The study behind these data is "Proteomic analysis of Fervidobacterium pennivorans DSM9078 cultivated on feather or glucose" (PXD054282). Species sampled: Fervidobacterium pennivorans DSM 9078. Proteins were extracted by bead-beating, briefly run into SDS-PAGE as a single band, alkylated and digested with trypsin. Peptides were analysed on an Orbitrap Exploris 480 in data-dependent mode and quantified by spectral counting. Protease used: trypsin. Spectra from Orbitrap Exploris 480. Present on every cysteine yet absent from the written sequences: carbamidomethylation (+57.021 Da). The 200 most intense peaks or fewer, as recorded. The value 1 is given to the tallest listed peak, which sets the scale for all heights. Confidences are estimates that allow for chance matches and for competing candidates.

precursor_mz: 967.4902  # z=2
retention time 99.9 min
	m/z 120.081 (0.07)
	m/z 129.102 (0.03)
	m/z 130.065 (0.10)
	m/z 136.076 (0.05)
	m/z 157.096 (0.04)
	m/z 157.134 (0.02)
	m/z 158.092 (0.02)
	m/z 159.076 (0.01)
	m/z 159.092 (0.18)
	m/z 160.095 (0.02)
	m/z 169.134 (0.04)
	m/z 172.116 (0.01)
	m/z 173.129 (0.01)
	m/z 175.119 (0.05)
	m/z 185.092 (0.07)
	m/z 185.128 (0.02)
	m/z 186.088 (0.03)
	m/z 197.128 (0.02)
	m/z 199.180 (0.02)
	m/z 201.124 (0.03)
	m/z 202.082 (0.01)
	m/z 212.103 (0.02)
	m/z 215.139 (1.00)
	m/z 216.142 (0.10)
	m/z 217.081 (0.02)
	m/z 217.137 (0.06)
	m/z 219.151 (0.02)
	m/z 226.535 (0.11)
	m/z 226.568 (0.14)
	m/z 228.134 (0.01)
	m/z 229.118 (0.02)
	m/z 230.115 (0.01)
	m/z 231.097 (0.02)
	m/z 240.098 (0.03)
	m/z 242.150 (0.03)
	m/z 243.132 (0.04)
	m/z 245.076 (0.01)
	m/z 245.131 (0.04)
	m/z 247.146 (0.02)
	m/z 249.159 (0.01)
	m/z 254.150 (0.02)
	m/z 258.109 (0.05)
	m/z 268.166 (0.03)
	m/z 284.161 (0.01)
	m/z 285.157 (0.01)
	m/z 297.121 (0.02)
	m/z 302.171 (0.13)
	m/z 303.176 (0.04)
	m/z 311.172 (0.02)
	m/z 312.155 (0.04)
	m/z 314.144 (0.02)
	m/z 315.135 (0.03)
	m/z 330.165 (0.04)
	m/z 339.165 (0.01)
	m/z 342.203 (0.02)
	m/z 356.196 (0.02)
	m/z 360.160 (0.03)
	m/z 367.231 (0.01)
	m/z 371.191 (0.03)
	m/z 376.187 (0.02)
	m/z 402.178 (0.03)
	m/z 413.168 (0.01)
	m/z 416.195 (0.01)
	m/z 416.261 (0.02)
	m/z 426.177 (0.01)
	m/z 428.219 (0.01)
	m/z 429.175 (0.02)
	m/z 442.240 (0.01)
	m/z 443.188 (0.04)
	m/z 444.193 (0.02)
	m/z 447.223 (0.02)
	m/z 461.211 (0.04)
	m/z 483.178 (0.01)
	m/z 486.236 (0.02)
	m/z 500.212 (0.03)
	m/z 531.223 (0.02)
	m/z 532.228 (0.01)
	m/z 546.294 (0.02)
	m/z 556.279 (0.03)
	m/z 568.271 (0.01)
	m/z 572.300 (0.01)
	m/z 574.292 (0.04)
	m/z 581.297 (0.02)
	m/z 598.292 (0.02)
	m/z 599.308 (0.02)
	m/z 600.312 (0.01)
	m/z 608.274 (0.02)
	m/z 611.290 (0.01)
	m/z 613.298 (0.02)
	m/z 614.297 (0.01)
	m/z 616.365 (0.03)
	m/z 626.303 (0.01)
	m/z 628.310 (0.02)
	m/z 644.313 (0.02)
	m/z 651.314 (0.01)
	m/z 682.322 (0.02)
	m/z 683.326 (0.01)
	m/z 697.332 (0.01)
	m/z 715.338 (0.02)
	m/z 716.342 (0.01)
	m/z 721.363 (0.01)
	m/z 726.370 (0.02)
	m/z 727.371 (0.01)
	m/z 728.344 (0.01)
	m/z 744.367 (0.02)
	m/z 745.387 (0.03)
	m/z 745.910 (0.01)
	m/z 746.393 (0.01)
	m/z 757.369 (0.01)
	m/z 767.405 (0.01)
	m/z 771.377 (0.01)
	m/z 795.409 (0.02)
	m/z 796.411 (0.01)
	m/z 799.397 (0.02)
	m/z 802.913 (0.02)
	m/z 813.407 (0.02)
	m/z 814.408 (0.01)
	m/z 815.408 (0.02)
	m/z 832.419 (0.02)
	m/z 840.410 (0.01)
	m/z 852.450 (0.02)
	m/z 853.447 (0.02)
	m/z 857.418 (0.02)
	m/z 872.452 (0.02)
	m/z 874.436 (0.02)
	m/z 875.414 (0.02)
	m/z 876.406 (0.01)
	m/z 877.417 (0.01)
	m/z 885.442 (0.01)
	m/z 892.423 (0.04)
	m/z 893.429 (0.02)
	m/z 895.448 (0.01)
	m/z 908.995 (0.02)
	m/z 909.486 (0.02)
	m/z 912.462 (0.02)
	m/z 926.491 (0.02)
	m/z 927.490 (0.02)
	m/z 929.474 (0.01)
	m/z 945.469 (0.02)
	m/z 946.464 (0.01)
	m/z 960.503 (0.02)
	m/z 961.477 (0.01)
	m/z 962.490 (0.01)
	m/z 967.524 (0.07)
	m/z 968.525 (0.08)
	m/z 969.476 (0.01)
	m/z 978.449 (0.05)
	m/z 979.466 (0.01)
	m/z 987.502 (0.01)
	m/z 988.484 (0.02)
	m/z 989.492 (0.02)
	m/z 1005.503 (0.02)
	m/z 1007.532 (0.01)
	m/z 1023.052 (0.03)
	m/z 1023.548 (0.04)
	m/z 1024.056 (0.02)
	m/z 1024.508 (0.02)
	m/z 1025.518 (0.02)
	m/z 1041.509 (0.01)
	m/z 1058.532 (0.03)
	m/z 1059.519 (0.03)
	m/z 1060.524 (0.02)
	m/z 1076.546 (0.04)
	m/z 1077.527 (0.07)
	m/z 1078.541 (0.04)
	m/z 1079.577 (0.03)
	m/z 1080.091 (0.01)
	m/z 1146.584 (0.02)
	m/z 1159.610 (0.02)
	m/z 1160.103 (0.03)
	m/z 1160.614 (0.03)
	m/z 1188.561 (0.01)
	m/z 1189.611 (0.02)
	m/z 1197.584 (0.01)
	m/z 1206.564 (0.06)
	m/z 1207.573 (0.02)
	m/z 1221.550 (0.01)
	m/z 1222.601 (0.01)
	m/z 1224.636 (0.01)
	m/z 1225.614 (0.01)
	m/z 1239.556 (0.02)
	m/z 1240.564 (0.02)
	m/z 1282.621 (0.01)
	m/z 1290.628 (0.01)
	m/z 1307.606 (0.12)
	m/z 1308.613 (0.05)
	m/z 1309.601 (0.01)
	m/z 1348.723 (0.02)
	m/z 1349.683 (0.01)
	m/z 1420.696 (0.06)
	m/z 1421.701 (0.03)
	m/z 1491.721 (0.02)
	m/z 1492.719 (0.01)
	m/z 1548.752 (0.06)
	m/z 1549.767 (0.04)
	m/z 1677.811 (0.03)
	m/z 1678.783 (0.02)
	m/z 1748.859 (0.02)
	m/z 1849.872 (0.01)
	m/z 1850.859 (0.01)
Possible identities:
  MIDTLFNGLAIEQWSPV (0.99)
Modified residues: none; Formula: C89H136N20O26S; Calculated mass: 1932.9655 Da; Protein match: ABC-type dipeptide transport system, periplasmic component (Ferpe_1837, H9UEE5); Residues: 339-355; Measured neutral mass: 1932.966 Da; Peptide ends: one end was not made by the enzyme; Order not fixed by the main ion series: M1-I2, N7-G8, I11-W14, P16-V17
Matched peaks: 215.139 [y2+], 302.171 [y3+], 929.474 [y8+], 245.131 [b2+], 360.160 [b3+], 461.211 [b4+], 574.292 [b5+], 721.363 [b6+], 892.423 [b8+], 1005.503 [b9+], 1076.546 [b10+], 197.128 [y2-H2O+], 284.161 [y3-H2O+], 598.292 [y5-H2O+], 556.279 [b5-H2O+], 987.502 [b9-H2O+], 988.484 [b9-NH3+], 1058.532 [b10-H2O+], 1059.519 [b10-NH3+], 217.137 [a2+], 546.294 [a5+], 157.096 [int. SP-CO], 157.134 [int. LA-CO], 185.092 [int. SP], 185.128 [int. LA], 201.124 [int. ID-CO], 217.081 [int. DT], 229.118 [int. ID], 230.115 [int. EQ-CO], 240.098 [int. EQ-H2O], 242.150 [int. GLA], 243.132 [int. IE], 258.109 [int. EQ], 285.157 [int. NGL], 312.155 [int. IDT-H2O], 330.165 [int. IDT], 356.196 [int. NGLA], 371.191 [int. IEQ], 402.178 [int. QWS], 531.223 [int. EQWS], 120.081 [immonium F], 159.092 [immonium W], 160.095 [immonium W M+1], 216.142 [y2+ M+1], 303.176 [y3+ M+1], 532.228 [int. EQWS M+1], 893.429 [b8+ M+1], 989.492 [b9-NH3+ M+1], 1060.524 [b10-NH3+ M+1]